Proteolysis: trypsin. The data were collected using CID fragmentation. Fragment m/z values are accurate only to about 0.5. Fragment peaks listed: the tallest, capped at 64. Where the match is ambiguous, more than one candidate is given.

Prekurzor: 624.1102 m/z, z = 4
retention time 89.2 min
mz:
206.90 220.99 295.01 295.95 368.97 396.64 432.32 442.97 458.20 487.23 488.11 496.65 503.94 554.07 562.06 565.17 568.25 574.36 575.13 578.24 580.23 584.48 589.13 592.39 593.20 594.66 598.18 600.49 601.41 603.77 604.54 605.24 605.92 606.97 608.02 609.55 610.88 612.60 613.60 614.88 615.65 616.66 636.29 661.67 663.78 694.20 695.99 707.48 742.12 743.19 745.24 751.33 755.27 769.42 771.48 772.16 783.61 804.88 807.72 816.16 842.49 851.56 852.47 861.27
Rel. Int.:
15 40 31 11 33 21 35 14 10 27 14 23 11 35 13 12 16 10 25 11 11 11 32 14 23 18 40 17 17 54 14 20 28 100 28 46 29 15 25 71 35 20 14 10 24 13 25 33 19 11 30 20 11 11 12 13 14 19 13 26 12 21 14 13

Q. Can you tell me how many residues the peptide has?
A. Length: 23 residues.

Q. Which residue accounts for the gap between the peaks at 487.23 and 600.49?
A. With a residue mass of 113.08, leucine or isoleucine (L/I) matches the gap of 113.26.

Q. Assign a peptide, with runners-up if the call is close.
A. QKPLLIVAEDVDSEALATLILNK
Confidence: very strong

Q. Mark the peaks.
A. 487.23 = y(4); 600.49 = y(5); 694.20 = y(13)^2+; 751.33 = y(14)^2+; 816.16 = y(15)^2+; 851.56 = y(16)^2+; 432.32 = b(8)^2+; 603.77 = b(11)^2+; 661.67 = b(12)^2+; 769.42 = b(14)^2+; 804.88 = b(15)^2+

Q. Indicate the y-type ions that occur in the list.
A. y4, y5, y13, y14, y15 and y16.

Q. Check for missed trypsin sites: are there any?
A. Count: 0.